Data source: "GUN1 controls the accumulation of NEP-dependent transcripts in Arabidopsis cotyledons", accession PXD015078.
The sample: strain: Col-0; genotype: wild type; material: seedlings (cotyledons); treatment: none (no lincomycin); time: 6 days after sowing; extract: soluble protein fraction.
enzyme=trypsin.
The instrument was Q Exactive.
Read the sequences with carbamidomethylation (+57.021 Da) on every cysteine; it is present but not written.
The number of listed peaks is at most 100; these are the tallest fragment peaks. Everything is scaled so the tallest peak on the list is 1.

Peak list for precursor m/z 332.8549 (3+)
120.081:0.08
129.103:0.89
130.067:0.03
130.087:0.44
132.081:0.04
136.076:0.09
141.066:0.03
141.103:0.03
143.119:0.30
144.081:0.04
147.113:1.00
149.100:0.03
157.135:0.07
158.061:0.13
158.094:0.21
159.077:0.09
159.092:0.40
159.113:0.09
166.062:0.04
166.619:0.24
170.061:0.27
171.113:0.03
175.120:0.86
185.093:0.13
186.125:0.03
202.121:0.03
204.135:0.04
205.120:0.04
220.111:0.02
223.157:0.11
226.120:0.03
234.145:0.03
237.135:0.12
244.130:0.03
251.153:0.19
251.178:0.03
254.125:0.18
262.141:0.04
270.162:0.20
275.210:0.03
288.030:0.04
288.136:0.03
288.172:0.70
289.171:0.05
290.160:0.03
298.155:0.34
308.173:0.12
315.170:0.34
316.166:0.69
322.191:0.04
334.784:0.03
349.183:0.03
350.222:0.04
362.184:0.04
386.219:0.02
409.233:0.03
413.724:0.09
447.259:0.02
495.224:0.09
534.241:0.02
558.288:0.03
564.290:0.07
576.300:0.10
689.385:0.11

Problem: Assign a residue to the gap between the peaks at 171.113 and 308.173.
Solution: Taking the difference yields 137.060, in agreement with histidine (H), residue mass 137.059.

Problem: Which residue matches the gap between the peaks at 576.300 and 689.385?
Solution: Delta = 113.085; match: leucine or isoleucine (L/I) (residue mass 113.084).

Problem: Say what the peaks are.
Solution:
ion	m/z
y1 +K	147.113
y2 +K	275.210
y3^2 +G	166.619
y4 +D	447.259
y5 +E	576.300
y6 +L	689.385
y7^2 +H	413.724
b2 +AV	171.113
b3 +H	308.173
y1-H2O	129.103
y1-NH3	130.087
y5-H2O	558.288
b3-H2O	290.160
a2	143.119
internal VHL	350.222
internal HLED	495.224

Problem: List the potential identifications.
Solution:
#1 AVHLEDGKK	very strong